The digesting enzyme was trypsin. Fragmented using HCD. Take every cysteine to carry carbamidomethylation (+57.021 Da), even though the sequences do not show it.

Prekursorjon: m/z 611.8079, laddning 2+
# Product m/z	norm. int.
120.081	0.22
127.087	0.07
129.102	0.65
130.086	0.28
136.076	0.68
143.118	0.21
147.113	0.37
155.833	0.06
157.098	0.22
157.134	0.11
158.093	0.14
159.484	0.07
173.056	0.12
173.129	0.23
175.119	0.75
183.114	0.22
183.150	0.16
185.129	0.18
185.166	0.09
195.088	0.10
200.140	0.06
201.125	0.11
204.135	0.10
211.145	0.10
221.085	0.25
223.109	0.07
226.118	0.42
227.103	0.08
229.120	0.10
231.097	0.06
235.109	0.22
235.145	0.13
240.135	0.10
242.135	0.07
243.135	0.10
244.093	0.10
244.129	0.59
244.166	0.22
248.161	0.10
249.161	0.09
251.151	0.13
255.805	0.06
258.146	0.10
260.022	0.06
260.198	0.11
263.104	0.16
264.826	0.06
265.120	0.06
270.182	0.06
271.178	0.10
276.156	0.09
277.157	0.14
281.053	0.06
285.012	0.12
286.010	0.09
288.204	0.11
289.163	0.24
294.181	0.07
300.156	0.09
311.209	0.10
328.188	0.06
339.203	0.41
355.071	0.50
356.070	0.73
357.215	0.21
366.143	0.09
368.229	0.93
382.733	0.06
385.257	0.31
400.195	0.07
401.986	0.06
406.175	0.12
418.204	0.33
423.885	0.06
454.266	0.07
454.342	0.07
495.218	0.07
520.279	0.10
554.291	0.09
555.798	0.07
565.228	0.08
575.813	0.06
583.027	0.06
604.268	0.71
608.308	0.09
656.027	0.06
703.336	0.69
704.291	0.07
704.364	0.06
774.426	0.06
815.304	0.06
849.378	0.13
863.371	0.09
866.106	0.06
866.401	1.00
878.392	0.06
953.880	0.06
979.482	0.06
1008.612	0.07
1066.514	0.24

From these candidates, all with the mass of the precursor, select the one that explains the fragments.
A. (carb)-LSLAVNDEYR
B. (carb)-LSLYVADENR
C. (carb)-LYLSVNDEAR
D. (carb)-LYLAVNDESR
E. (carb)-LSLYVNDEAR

Final answer: B, (carb)-LSLYVADENR.

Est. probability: 0.99
Peak labels:
866.401  y7
175.119  y1
604.268  y5
703.336  y6
136.076  immonium Y
129.102  a1
244.129  b2
226.118  b2-18
339.203  b3-18
418.204  y3
289.163  y2
1066.514  y9
173.129  internal-SL-28
157.098  b1
183.114  internal-SL-18
357.215  b3
158.093  y1-17
277.157  internal-LY
849.378  y7-17
201.125  internal-SL
520.279  b4
244.093  internal-EN
249.161  internal-LY-28
400.195  y3-18
979.482  y8